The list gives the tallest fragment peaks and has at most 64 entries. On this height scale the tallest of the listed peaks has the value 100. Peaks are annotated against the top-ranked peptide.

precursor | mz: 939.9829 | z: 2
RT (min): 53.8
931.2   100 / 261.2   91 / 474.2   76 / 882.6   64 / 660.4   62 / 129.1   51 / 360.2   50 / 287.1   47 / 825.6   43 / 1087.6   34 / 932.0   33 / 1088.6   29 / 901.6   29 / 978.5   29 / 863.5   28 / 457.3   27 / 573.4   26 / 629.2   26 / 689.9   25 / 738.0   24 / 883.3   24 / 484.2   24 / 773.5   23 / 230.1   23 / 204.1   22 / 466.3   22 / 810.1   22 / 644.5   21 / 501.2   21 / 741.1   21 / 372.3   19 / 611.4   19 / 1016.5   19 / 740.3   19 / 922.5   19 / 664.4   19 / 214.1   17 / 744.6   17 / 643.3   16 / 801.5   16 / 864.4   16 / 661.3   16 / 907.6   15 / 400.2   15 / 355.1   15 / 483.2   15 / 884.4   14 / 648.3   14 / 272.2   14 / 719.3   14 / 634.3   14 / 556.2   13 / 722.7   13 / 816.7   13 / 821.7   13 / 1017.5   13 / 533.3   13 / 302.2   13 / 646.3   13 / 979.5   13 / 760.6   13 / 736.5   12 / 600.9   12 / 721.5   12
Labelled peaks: 931.2 -> precursor-H2O++, 261.2 -> y3, 474.2 -> y5, 882.6 -> y17++, 660.4 -> y7, 129.1 -> y1-H2O, 360.2 -> y4, 287.1 -> b3, 825.6 -> y16++, 1087.6 -> y11, 901.6 -> y9, 978.5 -> b9, 863.5 -> b8, 457.3 -> y5-NH3, 573.4 -> y6, 689.9 -> y13++, 484.2 -> b5-NH3, 773.5 -> y8, 230.1 -> b2, 204.1 -> y2, 501.2 -> b5, 372.3 -> a4, 1016.5 -> y10, 664.4 -> b6, 864.4 -> b8 iso1, 661.3 -> y7 iso1, 400.2 -> b4, 483.2 -> b5-H2O, 1017.5 -> y10 iso1, 646.3 -> b6-H2O, 979.5 -> b9 iso1
Putative peptide: DNGLTYKADQISVNVGGK (99%)
Calculated mass: 1877.9483 Da
Intensity explained: 65%
Cleavages seen: 16 of 17
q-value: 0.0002
Order taken from the database: G17-K18

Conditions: The study covers Rhizobium sp. Leaf68 and Sphingomonas sp. Leaf257. Cleaved with trypsin. Fragmentation: HCD; instrument: Orbitrap Fusion. Fragments were measured at unit resolution, so match them within 0.5 m/z.